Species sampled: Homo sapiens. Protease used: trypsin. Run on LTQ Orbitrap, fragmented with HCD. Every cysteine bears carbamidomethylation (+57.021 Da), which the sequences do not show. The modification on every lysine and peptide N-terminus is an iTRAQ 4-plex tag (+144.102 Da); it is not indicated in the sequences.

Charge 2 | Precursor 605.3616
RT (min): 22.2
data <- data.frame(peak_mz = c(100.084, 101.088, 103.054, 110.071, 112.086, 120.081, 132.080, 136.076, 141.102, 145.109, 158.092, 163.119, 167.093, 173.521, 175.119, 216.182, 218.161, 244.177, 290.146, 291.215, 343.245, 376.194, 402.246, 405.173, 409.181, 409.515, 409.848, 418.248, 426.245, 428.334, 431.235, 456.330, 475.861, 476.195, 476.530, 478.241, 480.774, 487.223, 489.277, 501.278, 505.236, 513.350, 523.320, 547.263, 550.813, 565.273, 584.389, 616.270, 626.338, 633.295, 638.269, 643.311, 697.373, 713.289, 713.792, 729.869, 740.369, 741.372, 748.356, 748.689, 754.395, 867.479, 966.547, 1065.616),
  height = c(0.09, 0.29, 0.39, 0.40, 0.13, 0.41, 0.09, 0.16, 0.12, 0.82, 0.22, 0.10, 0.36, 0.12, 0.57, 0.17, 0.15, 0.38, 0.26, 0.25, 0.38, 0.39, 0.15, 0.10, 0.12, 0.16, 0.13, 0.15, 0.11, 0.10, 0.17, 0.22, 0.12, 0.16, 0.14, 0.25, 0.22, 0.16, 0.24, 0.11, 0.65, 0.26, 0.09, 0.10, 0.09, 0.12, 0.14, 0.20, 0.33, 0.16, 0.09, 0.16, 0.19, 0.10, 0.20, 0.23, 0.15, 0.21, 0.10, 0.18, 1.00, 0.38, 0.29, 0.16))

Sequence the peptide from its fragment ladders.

At charge 2+, a precursor m/z of 605.3616 gives a neutral mass of 1208.709 Da.

y ladder (C-terminus first), start = water + proton (19.018):
y1 175.119: +156.101 = R
y? 489.277: +314.158 = a gap, not read here
y? 626.338: +137.061 = H
y? 697.373: +71.035 = A
y? 754.395: +57.022 = G
y? 867.479: +113.084 = L/I
y? 966.547: +99.068 = V
Subtract the last y ion from the whole peptide (MH+): 243.17 = V with the terminal +144.10

From a start of one proton (1.007), the b ions read from the N-terminal end:
b1 244.177: +243.170 = V with the terminal +144.10
b2 343.245: +99.068 = V
b3 456.330: +113.085 = L/I
b4 513.350: +57.020 = G
b5 584.389: +71.039 = A

Together the steps give VVLGAH[314.158]R, with each open stretch written as its mass. Read L as L or I.

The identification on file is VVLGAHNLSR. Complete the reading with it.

NLS weighs 314.159, for the gap of 314.158.
Whole peptide: calculated 1208.711 Da, measured 1208.709.

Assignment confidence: confident, 99%
Explained peaks: 175.119 y1, 489.277 y4, 626.338 y5, 697.373 y6, 754.395 y7, 867.479 y8, 966.547 y9, 244.177 b1, 343.245 b2, 456.330 b3, 513.350 b4, 584.389 b5, 418.248 b7²⁺, 158.092 y1-NH3, 216.182 a1, 428.334 a3, 110.071 H immonium, 112.086 R-NH3 immonium, 145.109 whole tag